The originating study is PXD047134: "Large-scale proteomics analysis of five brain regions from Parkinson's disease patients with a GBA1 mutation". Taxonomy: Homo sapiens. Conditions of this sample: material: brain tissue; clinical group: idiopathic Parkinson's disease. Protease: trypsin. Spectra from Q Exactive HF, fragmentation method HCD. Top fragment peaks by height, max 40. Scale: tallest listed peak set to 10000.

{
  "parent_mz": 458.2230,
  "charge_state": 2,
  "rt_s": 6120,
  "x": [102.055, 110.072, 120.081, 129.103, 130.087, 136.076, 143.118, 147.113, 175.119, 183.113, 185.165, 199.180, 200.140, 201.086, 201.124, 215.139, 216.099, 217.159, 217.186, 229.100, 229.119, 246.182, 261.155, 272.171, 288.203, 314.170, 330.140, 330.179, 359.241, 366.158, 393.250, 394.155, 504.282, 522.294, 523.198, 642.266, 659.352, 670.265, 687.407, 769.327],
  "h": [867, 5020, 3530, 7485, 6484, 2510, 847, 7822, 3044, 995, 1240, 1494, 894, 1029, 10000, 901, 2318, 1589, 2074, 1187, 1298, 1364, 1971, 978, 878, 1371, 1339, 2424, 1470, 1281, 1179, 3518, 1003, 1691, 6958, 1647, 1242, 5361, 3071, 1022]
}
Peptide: C[Pyro-carbamidomethyl]LHEFVK [75%]
Precursor neutral mass: 914.431 Da
Fragment annotation:
- 147.11: y1
- 246.18: y2
- 393.25: y3
- 522.29: y4
- 659.35: y5
- 330.18: y5^2
- 394.16: b3
- 523.20: b4
- 670.27: b5
- 769.33: b6
- 129.10: y1-H2O
- 130.09: y1-NH3
- 504.28: y4-H2O
- 229.10: a2
- 366.16: a3
- 102.06: immonium E
- 110.07: immonium H
- 120.08: immonium F